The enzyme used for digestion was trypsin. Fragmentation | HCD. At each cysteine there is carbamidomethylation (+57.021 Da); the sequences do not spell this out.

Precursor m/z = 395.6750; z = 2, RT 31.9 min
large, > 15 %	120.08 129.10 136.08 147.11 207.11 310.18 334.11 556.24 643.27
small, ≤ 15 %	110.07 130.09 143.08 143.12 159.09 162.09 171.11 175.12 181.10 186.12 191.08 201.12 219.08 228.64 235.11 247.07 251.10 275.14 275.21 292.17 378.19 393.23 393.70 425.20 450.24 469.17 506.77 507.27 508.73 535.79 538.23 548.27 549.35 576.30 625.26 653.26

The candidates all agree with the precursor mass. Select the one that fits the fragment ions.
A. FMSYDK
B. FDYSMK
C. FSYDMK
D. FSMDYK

Best fit: D
Matched fragment ions of the b and y series: 3 for A, 2 for B, 4 for C and 6 for D.

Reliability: 99%
Annotation: F immonium 120.08, y1-18 129.10, y1-17 130.09, Y immonium 136.08, y1 147.11, internal SM-28 191.08, a2 207.11, internal SM 219.08, b2 235.11, internal MD 247.07, y2-18 292.17, y2 310.18, internal SMD 334.11, y3 425.20, y4-18 538.23, y4 556.24, y5-18 625.26, y5 643.27